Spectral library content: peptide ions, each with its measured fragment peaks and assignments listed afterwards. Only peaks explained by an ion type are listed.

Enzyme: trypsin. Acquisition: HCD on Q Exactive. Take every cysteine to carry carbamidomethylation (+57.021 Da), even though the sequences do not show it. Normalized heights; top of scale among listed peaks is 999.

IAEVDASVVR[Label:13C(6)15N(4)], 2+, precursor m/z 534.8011
102.06 142 imm. E
157.13 618 a2
159.08 40 internal-AS
173.09 125 internal-AE-CO
185.13 999 b2
187.11 35 internal-SV
201.09 195 internal-AE
201.12 155 internal-EV-CO
211.11 74 internal-EV-H2O
229.12 30 internal-EV
284.20 59 y2
314.17 227 b3
383.26 23 y3
470.30 133 y4
541.33 415 y5
656.36 439 y6
755.43 313 y7
884.47 444 b9
955.51 312 y9
P(correct): 99%

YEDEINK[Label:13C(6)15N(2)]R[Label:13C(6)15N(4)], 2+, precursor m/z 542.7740
102.06 54 imm. E
136.08 999 imm. Y
185.13 168 y1
217.08 33 internal-ED-CO
245.08 49 internal-ED
265.12 400 a2
293.11 122 b2
321.24 27 y2
330.20 20 y5-H2O++
339.21 21 y5++
396.72 71 y6++
408.14 55 b3
435.28 85 y3
452.24 53 y7-H2O++
461.24 61 y7++
534.26 19 p-NH3++
548.36 121 y4
659.40 17 y5-H2O
677.41 135 y5
774.42 46 y6-H2O
775.41 22 y6-NH3
792.43 417 y6
903.47 37 y7-H2O
904.46 19 y7-NH3
921.48 184 y7
P(correct): 99%

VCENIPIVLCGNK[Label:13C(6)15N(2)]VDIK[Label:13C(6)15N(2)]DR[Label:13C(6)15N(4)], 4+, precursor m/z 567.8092
102.06 576 imm. E
133.04 334 imm. C(cam)
185.13 969 y1
260.11 412 b2
275.18 117 y4++
310.21 301 internal-PIV
404.13 167 internal-CEN
436.27 127 y3
503.19 275 b4
517.21 309 internal-CENI
535.81 150 y9++
549.35 150 y4
615.83 855 y10++
616.27 134 b5
664.37 422 y5
672.37 663 y11++
713.32 131 b6
721.90 676 y12++
763.44 129 y6
769.45 278 y13-H2O++
826.97 999 y14++
P(correct): 99%